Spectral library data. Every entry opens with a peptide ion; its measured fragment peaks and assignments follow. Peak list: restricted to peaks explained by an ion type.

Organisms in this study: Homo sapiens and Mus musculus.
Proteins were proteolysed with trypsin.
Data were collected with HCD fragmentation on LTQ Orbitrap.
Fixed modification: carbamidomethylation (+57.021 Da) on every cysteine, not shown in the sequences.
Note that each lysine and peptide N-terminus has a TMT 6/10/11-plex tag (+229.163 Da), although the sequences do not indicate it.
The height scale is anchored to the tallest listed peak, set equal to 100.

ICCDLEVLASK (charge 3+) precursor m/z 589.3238
133.043	2	imm(C(cam))
157.133	4	internal LA-CO
185.128	3	internal LA
185.164	6	internal VL-CO
201.123	6	internal DL-CO
213.159	4	internal VL
225.123	3	internal LE-H2O
229.118	3	internal DL
230.170	35	tag ion
243.133	6	internal LE
276.064	5	internal CD
315.259	5	a1
343.254	15	b1
376.275	32	y1
436.095	3	internal CCD
445.297	2	y2-H2O
463.307	63	y2
503.284	17	b2
516.334	6	y3-H2O
534.344	76	y3
629.418	2	y4-H2O
635.319	3	a3
647.428	35	y4
663.315	6	b3
746.496	8	y5
778.341	100	b4
863.431	5	a5
875.538	2	y6
891.425	34	b5
992.472	15	a6
1020.467	78	b6
1091.540	3	a7
1119.536	12	b7
How sure: firm, 99%